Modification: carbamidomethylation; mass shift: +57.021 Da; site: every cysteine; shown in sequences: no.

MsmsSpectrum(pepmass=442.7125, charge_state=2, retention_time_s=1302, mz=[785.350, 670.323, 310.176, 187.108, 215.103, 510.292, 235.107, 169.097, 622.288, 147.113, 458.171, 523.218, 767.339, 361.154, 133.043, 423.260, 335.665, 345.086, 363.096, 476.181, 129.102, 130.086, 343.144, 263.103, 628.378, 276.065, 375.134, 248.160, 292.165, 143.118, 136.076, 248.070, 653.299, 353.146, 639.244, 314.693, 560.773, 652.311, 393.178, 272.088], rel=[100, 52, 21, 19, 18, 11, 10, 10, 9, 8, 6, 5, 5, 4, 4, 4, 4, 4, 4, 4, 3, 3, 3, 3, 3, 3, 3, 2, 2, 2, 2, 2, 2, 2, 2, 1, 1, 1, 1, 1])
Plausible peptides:
#1 VDCSIYK (prob. 99%)
Mods: only the fixed ones
Monoisotopic mass: 883.4110 Da
Explained intensity: 83%
Explained peaks: 129.102 (y1-H2O), 130.086 (y1-NH3), 133.043 (imm C(cam)), 136.076 (imm Y), 147.113 (y1), 187.108 (a2), 215.103 (b2), 248.070 (int. CS), 276.065 (int. DC), 292.165 (y2-H2O), 310.176 (y2), 335.665 (y5 2+), 343.144 (int. CSI-H2O), 345.086 (int. DCS-H2O), 361.154 (int. CSI), 363.096 (int. DCS), 375.134 (b3), 393.178 (y6 2+), 423.260 (y3), 476.181 (int. DCSI), 510.292 (y4), 652.311 (y5-H2O), 653.299 (y5-NH3), 670.323 (y5), 767.339 (y6-H2O), 785.350 (y6)

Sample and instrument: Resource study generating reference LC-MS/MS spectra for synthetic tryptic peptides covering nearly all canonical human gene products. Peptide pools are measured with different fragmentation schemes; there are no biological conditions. Sample details: run type: standard. Fragmented by HCD. The peptides are synthetic standards.